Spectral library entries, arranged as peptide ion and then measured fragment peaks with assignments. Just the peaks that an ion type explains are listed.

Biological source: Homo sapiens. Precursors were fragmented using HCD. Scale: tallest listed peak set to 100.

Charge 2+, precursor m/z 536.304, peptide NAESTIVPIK
129.102,14 (y_1-H2O)
130.086,10 (y_1-NH3)
147.113,21 (y_1)
158.092,46 (a_2)
169.061,17 (b_2-NH3)
169.134,2 (internal VP-CO)
173.092,4 (internal AE-CO)
183.149,19 (internal PI-CO)
186.087,33 (b_2)
197.128,3 (internal VP)
201.086,3 (internal AE)
211.144,11 (internal PI)
215.139,2 (internal TI)
242.186,2 (y_2-H2O)
260.196,5 (y_2)
284.160,8 (internal STI-H2O)
297.118,5 (b_3-H2O)
298.102,11 (b_3-NH3)
302.170,4 (internal STI)
315.129,17 (b_3)
339.239,4 (y_3-H2O)
357.249,100 (y_3)
401.240,2 (internal STIV)
431.214,2 (internal ESTI)
456.317,23 (y_4)
485.198,2 (b_5-H2O)
569.401,8 (y_5)
670.448,10 (y_6)
757.480,30 (y_7)
868.511,5 (y_8-H2O)
886.523,16 (y_8)
How sure: 0.99